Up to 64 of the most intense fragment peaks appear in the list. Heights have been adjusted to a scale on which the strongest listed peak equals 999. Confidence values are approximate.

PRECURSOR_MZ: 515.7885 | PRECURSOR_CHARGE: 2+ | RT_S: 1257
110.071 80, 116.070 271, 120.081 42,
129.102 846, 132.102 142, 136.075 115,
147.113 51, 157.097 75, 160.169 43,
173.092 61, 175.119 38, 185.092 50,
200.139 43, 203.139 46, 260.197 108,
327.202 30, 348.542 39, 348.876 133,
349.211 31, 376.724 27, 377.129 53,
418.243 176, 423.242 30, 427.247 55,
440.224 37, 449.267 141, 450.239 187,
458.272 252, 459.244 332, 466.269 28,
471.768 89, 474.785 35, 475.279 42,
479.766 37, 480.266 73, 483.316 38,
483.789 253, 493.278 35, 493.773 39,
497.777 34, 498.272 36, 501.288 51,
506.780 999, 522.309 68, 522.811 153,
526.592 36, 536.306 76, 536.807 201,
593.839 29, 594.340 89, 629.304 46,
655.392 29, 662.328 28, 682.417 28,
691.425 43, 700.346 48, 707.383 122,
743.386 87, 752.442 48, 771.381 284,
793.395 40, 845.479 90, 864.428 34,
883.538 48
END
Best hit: M(ox)PLRDAAKL (99%)
Modifications: oxidation on M1
Monoisotopic mass: 1029.5641 Da
Error: -1.6 ppm
Explained intensity: 34%
Backbone bonds with an ion: 5 of 8
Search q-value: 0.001
Order taken from the database: P2-D5
Explained peaks: 132.102 y1 | 260.197 y2 | 450.239 b8 2+ | 483.789 precursor-CH4SO 2+ | 506.780 precursor-H2O 2+ | 629.304 b5 | 655.392 y6-H2O | 700.346 b6 | 707.383 b7-CH4SO | 743.386 a7 | 771.381 b7 | 883.538 y8

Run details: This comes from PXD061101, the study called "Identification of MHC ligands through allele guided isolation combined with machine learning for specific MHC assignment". Sample species: Homo sapiens. Experimental condition: strain: LP-1; material: cell line MHC class I immunopeptides; extract: sequential acetonitrile elution (mix). No protease step here; the peptides were measured undigested. Instrument and fragmentation method: Q Exactive, HCD.